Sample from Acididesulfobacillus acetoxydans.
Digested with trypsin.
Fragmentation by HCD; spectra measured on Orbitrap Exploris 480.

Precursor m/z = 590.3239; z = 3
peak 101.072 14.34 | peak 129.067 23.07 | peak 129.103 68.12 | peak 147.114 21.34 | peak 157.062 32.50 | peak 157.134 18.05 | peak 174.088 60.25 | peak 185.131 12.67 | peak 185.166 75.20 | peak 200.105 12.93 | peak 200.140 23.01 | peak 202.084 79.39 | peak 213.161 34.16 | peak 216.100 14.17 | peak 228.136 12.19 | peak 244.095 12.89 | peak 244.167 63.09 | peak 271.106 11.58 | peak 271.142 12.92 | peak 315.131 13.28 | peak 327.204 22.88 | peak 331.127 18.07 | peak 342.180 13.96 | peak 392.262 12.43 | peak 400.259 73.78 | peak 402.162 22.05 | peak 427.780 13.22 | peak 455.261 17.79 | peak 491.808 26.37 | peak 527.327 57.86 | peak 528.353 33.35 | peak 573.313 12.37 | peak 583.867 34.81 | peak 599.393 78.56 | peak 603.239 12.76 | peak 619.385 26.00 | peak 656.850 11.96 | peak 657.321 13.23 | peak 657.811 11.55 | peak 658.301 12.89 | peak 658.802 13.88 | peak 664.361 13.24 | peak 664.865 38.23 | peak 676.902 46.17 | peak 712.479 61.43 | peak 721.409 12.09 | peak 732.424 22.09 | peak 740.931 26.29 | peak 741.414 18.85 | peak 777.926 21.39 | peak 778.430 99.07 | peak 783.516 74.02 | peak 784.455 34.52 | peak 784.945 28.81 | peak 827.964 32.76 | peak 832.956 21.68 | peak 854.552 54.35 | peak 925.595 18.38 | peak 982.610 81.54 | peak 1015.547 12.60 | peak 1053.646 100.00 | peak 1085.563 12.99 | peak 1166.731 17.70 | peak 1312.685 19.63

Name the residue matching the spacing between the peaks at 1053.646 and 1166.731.
For a gap of 113.085, the match is leucine or isoleucine (L/I), with residue mass 113.084.

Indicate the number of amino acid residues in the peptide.
The peptide is 19 residues long.

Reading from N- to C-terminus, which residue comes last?
K = lysine.

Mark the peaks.
147.114 y1
400.259 y4
528.353 y5
599.393 y6
712.479 y7
783.516 y8
392.262 y8^2+
854.552 y9
427.780 y9^2+
925.595 y10
982.610 y11
491.808 y11^2+
1053.646 y12
527.327 y12^2+
1166.731 y13
583.867 y13^2+
619.385 y14^2+
676.902 y15^2+
740.931 y16^2+
784.455 y17^2+
827.964 y18^2+
202.084 b2
603.239 b6
129.103 y1-18
732.424 y16-17^2+
271.106 b3-18
174.088 a2
129.067 int AG
157.134 int AI-28
185.131 int AI
200.105 int AGA
200.140 int AK
216.100 int SQ
244.095 int QD
271.142 int AGAA
315.131 int QDA
327.204 int AAAI
331.127 int SQD
402.162 int SQDA
101.072 Q immonium

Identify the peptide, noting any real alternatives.
  NSSQDAIAGAAAIAKPGVK - 0.99